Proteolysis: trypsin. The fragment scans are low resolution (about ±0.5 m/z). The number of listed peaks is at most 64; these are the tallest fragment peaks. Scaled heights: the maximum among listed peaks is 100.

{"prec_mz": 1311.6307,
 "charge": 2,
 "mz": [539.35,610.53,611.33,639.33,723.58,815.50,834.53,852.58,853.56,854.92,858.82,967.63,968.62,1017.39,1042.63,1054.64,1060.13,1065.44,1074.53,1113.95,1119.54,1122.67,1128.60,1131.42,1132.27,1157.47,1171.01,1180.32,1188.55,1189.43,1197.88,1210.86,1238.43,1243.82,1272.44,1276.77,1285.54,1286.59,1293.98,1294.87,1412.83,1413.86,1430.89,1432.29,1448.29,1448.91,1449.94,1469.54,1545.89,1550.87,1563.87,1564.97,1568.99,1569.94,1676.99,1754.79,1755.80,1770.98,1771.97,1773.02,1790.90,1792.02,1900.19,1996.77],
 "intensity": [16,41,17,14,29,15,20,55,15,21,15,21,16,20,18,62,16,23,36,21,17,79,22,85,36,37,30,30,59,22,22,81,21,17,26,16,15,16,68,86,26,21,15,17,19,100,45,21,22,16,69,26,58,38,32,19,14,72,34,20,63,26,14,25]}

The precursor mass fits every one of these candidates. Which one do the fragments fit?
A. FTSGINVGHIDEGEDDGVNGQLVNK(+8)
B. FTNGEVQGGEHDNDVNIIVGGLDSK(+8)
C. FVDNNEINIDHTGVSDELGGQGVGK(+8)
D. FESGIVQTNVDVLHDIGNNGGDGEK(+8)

Final answer: C, FVDNNEINIDHTGVSDELGGQGVGK(+8). For the b and y ions, the match counts are 2 for A, 2 for B, 19 for C and 5 for D.

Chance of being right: 99%
Annotated peaks:
  1448.91 y15
  1131.42 y22++
  1210.86 y13
  1770.98 b16
  1563.87 y16
  1790.90 y18
  1054.64 y11
  1188.55 y23++
  1568.99 b14
  852.58 y9
  1449.94 y15 13C
  610.53 y7
  1569.94 b14 13C
  1771.97 b16 13C
  1676.99 y17
  723.58 y8
  1412.83 b12
  1792.02 y18 13C
  1564.97 y16 13C
  1545.89 y16-H2O
  1413.86 b12 13C
  967.63 y10
  1238.43 y24++
  1017.39 y20++
  834.53 y9-H2O
  1042.63 b9-NH3
  611.33 y7 13C
  968.62 y10 13C
  1550.87 b14-H2O
  815.50 b7-NH3
  1430.89 y15-H2O
  853.56 y9 13C